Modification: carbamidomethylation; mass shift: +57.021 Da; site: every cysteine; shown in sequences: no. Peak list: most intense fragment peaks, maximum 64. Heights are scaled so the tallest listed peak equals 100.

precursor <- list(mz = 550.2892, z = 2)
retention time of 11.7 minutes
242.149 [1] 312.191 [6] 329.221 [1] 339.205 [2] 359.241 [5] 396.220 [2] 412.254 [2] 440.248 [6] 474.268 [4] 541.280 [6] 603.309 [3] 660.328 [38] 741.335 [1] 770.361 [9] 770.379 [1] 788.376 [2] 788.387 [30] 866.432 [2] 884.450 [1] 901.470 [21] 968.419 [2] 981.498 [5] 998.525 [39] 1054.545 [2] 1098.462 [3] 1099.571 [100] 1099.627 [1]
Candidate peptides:
* TPLQGEDAIR: 99%
Modifications: none; Elemental formula: C46H78N14O17; Backbone bonds with an ion: 7 of 9; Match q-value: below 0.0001; Taxon: Akkermansia muciniphila
Peaks accounted for: 1099.57 [precursor] | 998.53 [y9] | 660.33 [y6] | 788.39 [y7] | 901.47 [y8] | 541.28 [precursor-18(2+)] | 440.25 [b4] | 312.19 [b3] | 981.50 [y9-17] | 359.24 [y3] | 474.27 [y4] | 603.31 [y5] | 412.25 [a4] | 396.22 [internal PLQG] | 884.45 [y8-17] | 741.34 [b7] | 770.38 [y7-18] | 242.15 [internal LQ]

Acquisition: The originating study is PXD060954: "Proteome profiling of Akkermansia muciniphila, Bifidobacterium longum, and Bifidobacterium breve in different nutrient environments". The sample was obtained from Akkermansia muciniphila ATCC BAA-835. The sample: strain: ATCC BAA-835; treatment: monoculture; medium: BHI base medium; material: cell pellet; time: 24 h. Proteins were proteolysed with trypsin. Spectrometer: timsTOF Pro.